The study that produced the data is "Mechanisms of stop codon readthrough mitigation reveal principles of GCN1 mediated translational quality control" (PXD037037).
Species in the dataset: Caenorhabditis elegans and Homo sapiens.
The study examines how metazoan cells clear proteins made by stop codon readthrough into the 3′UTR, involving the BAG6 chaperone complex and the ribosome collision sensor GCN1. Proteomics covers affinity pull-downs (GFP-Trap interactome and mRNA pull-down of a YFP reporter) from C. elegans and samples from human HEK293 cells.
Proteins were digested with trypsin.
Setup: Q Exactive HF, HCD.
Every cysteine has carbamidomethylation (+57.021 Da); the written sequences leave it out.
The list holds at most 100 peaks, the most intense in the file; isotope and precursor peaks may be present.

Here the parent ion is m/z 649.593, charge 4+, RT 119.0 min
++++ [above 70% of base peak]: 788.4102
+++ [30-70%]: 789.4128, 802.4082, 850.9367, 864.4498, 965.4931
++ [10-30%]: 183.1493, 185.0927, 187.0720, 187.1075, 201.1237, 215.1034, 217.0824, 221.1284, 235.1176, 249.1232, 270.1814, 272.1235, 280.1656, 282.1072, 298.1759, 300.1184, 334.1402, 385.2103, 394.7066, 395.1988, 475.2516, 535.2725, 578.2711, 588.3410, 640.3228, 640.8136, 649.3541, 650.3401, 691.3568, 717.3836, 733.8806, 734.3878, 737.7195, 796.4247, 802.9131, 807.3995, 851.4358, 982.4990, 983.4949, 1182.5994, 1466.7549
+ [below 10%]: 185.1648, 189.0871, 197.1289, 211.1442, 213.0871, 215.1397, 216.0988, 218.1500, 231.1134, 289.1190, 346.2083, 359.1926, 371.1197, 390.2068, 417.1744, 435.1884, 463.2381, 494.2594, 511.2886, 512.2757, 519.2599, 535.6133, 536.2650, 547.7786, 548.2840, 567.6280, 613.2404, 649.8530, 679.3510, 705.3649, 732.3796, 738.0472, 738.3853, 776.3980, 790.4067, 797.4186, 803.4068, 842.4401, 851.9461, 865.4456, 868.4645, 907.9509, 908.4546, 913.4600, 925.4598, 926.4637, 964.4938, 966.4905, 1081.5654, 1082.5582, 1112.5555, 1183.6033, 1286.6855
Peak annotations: 390.2068 is y4, 578.2711 is y6, 691.3568 is y7, 788.4102 is y8, 394.7066 is y8++, 925.4598 is y9, 463.2381 is y9++, 982.4990 is y10, 1182.5994 is y12, 705.3649 is y15++, 1466.7549 is y16, 733.8806 is y16++, 802.4082 is y17++, 535.2725 is y17+++, 850.9367 is y18++, 567.6280 is y18+++, 907.9509 is y19++, 737.7195 is y23+++, 270.1814 is b3, 385.2103 is b4, 964.4938 is y10-H2O, 1112.5555 is b11-NH3, 216.0988 is SGA internal, 272.1235 is GVD internal, 280.1656 is PSL-H2O internal, 282.1072 is DPS-H2O internal, 298.1759 is PSL internal, 300.1184 is DPS internal, 511.2886 is PSLVN internal, 734.3878 is y16++ isotope, 738.0472 is y23+++ isotope, 738.3853 is y23+++ 2nd isotope, 789.4128 is y8 isotope, 802.9131 is y17++ isotope, 851.4358 is y18++ isotope, 908.4546 is y19++ isotope, 926.4637 is y9 isotope, 983.4949 is y10 isotope, 1183.6033 is y12 isotope
Sequence: LGVDPSLVNPHGGAVSIGHPIGMSGAR [confident]
Formula: C112H183N35O34S
Intensity explained: 49%
Backbone bonds with an ion: 14 of 26